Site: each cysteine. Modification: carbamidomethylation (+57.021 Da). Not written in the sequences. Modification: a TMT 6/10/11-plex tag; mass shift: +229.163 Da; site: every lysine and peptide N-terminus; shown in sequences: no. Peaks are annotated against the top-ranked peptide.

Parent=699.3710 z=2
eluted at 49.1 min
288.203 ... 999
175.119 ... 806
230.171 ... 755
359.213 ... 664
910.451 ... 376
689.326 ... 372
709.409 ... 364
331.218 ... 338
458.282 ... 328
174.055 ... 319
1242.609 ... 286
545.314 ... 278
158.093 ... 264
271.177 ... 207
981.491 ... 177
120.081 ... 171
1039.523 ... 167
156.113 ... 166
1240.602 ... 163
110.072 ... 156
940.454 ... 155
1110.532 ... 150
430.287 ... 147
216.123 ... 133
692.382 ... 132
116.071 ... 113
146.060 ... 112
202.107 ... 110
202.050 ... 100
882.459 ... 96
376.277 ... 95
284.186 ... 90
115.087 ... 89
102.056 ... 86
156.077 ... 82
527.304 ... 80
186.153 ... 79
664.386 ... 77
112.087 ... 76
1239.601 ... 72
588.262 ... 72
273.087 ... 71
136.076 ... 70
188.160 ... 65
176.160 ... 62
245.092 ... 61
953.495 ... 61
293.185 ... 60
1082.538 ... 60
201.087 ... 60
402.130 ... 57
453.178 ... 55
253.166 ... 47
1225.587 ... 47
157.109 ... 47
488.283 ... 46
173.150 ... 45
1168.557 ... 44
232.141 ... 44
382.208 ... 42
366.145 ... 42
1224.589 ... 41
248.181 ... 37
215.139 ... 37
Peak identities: y1 at 175.119 | y2 at 288.203 | y4 at 488.283 | y7 at 940.454 | y8 at 1039.523 | b1 at 359.213 | b2 at 458.282 | b3 at 545.314 | b4 at 692.382 | b5 at 910.451 | b6 at 981.491 | b7 at 1110.532 | y1-18 at 157.109 | y1-17 at 158.093 | y2-17 at 271.177 | y5-17 at 689.326 | b3-18 at 527.304 | a1 at 331.218 | a2 at 430.287 | a4 at 664.386 | a5 at 882.459 | a6 at 953.495 | a7 at 1082.538 | AE internal at 201.087 | FW[Dioxidation] internal at 366.145 | SFW[Dioxidation] internal at 453.178 | immonium E at 102.056 | immonium R-17 at 112.087 | immonium F at 120.081 | tag ion at 230.171
Leading candidate: EVSFW[Dioxidation]AELR (90%)
Elemental formula: C61[13C]4H97N14[15N]O19
Theoretical neutral mass: 1396.7190 Da
Precursor error: +6.1 ppm
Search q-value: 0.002
Protein: Carboxylesterase 1D (Ces1d, Q8VCT4)
Position in protein: 541-549
Protein's organism: Mus musculus
Neutral mass: 1396.727 Da

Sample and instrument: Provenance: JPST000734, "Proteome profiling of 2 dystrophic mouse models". The sample material stems from Mus musculus. Sample details: strain: C57BL/6 background; material: tibialis anterior muscle; health: mixed: healthy and Duchenne muscular dystrophy models; multiplexed genotypes: wild type, mdx, mdx52 (3 mice each); fraction: IEF fraction 43. Digestion: trypsin. MS instrument: Q Exactive | fragmentation: HCD.